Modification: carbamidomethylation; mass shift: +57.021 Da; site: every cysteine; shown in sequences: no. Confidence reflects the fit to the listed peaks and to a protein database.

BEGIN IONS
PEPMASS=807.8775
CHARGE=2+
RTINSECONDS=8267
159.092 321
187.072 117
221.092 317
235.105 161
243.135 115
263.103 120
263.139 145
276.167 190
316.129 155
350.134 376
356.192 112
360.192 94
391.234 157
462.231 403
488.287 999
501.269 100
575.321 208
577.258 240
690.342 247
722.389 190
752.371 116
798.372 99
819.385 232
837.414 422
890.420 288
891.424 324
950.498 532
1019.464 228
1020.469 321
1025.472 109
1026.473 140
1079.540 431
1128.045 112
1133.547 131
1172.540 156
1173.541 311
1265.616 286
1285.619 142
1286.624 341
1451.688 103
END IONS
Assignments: y3 +PFK (391.234) | y4 +P (488.287) | y5 +S (575.321) | y6 +F (722.389) | y7 +D (837.414) | y8 +L (950.498) | y9 +E (1079.540) | y10 +W (1265.616) | y12 +GE (1451.688) | b2 +YG (221.092) | b3 +E (350.134) | int GE (187.072) | int EL (243.135) | int DF (263.103) | int EW (316.129) | imm(W) (159.092)
Best hit: YGEWELDFSPPFK [99%]
Modified residues: none
Precursor mass error: +0.1 ppm
Share of listed intensity explained: 51%
Cleavages seen: 10 of 12
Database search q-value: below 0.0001
From protein: Lysine--tRNA ligase (lysS, O67258)

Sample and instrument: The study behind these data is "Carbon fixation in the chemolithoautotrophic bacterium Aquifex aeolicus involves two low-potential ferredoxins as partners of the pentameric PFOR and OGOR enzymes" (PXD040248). organism=Aquifex aeolicus. The proteins were cleaved with trypsin. The mass spectrometer used was Q Exactive, with HCD as the fragmentation method.